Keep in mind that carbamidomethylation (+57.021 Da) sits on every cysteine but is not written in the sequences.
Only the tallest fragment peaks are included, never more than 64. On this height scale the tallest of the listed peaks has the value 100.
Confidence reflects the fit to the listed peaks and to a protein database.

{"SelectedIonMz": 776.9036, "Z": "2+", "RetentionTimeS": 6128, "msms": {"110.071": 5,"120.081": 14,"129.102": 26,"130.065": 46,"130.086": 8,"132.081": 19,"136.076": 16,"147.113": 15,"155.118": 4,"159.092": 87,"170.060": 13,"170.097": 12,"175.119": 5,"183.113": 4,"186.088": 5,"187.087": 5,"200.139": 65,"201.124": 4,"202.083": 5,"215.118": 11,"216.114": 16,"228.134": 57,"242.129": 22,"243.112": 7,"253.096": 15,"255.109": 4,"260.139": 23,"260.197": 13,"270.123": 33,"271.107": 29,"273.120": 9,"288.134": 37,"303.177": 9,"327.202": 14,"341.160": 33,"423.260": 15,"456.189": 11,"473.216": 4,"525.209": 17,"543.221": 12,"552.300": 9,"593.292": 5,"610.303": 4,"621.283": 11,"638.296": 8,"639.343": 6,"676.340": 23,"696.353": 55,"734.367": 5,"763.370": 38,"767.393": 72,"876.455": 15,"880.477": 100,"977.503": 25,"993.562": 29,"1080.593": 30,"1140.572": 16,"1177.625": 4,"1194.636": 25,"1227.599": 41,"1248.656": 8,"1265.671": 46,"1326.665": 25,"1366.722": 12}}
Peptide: WTANSILAGSEYLK [confident, 99%]
Modified residues: none | Calculated mass: 1551.7933 Da | Backbone bonds with an ion: 12 of 13 | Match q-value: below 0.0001 | Protein match: Eukaryotic translation initiation factor 3 subunit D (v1g235689, A7SMR1) | Position in protein: 441-454 | Taxon: Nematostella vectensis | Order not shown by the fragments: G9-S10
Fragment ions:
m/z 129.102: y_1-H2O
m/z 130.086: y_1-NH3
m/z 136.076: immonium Y
m/z 147.113: y_1
m/z 159.092: immonium W
m/z 183.113: int(SI-H2O)
m/z 186.088: int(AN)
m/z 201.124: int(SI)
m/z 202.083: int(NS)
m/z 255.109: int(ANS-H2O)
m/z 260.139: a_2
m/z 260.197: y_2
m/z 270.123: b_2-H2O
m/z 273.120: int(ANS)
m/z 288.134: b_2
m/z 341.160: b_3-H2O
m/z 423.260: y_3
m/z 456.189: b_4-NH3
m/z 473.216: b_4
m/z 543.221: b_5-NH3
m/z 552.300: y_4
m/z 696.353: y_6
m/z 767.393: y_7
m/z 880.477: y_8
m/z 993.562: y_9
m/z 1080.593: y_10
m/z 1194.636: y_11
m/z 1248.656: y_12-NH3
m/z 1265.671: y_12
m/z 1366.722: y_13
Likely interfering peptide: NIVSYTLSPFEQR (2+), giving y_1 175.119, b_2 228.134, y_2 303.177, b_3 327.202, y_5 676.340, y_6 763.370, y_7 876.455, y_8 977.503, y_9 1140.572, y_10 1227.599, y_11 1326.665

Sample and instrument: Organism of origin: Nematostella vectensis. Protease for the digest: trypsin. Spectra were recorded on Q Exactive using HCD fragmentation.